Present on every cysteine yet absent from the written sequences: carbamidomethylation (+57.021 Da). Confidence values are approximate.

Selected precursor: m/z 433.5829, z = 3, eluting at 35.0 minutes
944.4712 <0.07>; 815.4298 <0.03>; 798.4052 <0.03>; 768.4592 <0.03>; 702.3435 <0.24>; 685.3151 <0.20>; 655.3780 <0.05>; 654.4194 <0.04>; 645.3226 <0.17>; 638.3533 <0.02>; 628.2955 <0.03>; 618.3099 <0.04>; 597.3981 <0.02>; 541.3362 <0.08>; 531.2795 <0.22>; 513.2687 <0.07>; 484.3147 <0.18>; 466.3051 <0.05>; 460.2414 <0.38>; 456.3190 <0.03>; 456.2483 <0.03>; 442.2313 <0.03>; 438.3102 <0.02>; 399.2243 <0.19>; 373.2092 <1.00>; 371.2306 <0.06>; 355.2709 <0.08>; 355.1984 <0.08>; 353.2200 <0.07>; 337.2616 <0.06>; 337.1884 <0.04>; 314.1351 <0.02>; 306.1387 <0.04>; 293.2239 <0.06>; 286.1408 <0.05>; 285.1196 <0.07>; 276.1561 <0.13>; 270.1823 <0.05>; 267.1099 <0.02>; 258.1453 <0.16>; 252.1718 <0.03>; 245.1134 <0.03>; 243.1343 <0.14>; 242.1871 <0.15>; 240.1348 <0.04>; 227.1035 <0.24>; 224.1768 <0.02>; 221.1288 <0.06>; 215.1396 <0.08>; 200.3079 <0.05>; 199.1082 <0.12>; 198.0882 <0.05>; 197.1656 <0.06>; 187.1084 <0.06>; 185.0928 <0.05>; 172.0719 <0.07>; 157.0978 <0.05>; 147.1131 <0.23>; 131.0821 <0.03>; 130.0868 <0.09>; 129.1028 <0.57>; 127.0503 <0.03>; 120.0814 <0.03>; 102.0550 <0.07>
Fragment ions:
147.1131 y1
276.1561 y2
373.2092 y3
187.1084 y3++
460.2414 y4
531.2795 y5
645.3226 y6
702.3435 y7
815.4298 y8
944.4712 y9
242.1871 b2
355.2709 b3
484.3147 b4
597.3981 b5
654.4194 b6
768.4592 b7
129.1028 y1-H2O
130.0868 y1-NH3
258.1453 y2-H2O
355.1984 y3-H2O
442.2313 y4-H2O
513.2687 y5-H2O
628.2955 y6-NH3
685.3151 y7-NH3
798.4052 y8-NH3
224.1768 b2-H2O
337.2616 b3-H2O
466.3051 b4-H2O
456.3190 a4
157.0978 int SP-CO
172.0719 int GN
185.0928 int SP
199.1082 int PE-CO
215.1396 int IE-CO
227.1035 int PE
243.1343 int IE
314.1351 int SPE
353.2200 int KIE-H2O
371.2306 int KIE
102.0550 imm. E
Candidate: LKIEIGNASPEK - 0.99
Calculated monoisotopic mass: 1297.7242 Da
Explained intensity: 82%
Bonds covered: 10 of 11
Protein match: Cell shape-determining protein MreB (mreB, A0A0B7GWY9)
Position in protein: 211-222
Measured neutral mass: 1297.727 Da

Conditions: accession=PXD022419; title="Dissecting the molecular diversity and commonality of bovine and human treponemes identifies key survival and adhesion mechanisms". The sample: organism: Treponema phagedenis; material: cell pellet. Protein digestion was performed with trypsin. MS/MS acquired on Q Exactive.